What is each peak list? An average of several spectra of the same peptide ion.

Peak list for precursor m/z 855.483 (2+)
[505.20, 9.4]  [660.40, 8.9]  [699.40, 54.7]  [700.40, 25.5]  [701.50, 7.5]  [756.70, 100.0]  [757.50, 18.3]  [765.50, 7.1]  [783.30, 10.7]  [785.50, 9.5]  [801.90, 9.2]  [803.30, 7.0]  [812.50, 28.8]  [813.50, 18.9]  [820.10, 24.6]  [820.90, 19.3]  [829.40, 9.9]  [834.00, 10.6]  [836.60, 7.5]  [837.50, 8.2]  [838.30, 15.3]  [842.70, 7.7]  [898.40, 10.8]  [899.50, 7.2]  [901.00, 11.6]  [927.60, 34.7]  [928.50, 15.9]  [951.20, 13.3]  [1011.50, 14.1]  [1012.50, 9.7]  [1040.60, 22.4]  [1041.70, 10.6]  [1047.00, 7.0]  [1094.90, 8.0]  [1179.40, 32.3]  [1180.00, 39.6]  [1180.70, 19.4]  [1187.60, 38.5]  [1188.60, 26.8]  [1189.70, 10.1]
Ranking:
* PTPAGVFIDIPISNIR 0.90
Calculated mass: 1708.9512 Da | Bond coverage: 6 of 15 | Organism: Rattus norvegicus
Fragment annotation: 699.40 [y6], 812.50 [y7], 927.60 [y8], 1040.60 [y9], 1187.60 [y10], 756.70 [y14^2], 783.30 [b8], 898.40 [b9], 1011.50 [b10], 505.20 [b6-18], 765.50 [b8-18], 700.40 [y6 isotope], 813.50 [y7 isotope], 899.50 [b9 isotope], 928.50 [y8 isotope], 1012.50 [b10 isotope], 1041.70 [y9 isotope], 1188.60 [y10 isotope]

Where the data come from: Organism: Rattus norvegicus. Fragmentation: CID. MS2 resolution: low (0.5 m/z tolerance).